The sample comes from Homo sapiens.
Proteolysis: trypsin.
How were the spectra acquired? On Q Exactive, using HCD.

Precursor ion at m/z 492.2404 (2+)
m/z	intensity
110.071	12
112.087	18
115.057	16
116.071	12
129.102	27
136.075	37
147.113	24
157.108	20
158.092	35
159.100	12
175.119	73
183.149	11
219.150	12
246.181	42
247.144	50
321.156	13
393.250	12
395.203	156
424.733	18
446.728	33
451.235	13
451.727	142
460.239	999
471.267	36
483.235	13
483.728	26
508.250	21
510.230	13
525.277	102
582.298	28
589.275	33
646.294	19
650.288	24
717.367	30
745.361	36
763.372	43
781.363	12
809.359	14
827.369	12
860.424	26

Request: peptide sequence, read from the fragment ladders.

Given a precursor m/z of 492.2404 and a charge of 2+, the neutral mass equals 982.466 Da.

We read the y series from the C-terminus, starting from water plus a proton (19.018):
y1 175.119: +156.101 = R
y3 395.203: +220.084 = a gap (could be G + Y, in either order)
y4 510.230: +115.027 = D
y(n) 827.369: +317.139 = a gap (could be M + W, in either order)
From the last y ion to the intact peptide (MH+): 156.10 = R

b series, read from the N-terminus, starting from a proton (1.007):
b(n) 589.275: +588.268 = a gap (residues unknown)
b(n) 646.294: +57.019 = G
b(n) 809.359: +163.065 = Y
What is left from the last b ion to MH+ less water: 156.10 = R

Result: R[317.139 Da]DGYR, incomplete where a mass is shown.

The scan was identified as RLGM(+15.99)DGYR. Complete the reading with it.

- LGM(+15.99): calculated 317.141, observed 317.139
The peptide's calculated mass is 982.465 Da.

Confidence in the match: 0.99
Assignments: 112.087 immonium R-NH3, 136.075 immonium Y, 157.108 y1-H2O, 158.092 y1-NH3, 175.119 y1, 321.156 y2-NH3, 395.203 y3, 460.239 p-CH4SO²⁺, 483.235 p-H2O²⁺, 483.728 p-NH3²⁺, 510.230 y4, 525.277 b5-CH4SO, 582.298 b6-CH4SO, 589.275 b5, 646.294 b6, 650.288 y6-CH4SO, 745.361 b7-CH4SO, 763.372 y7-CH4SO, 781.363 a7, 809.359 b7, 827.369 y7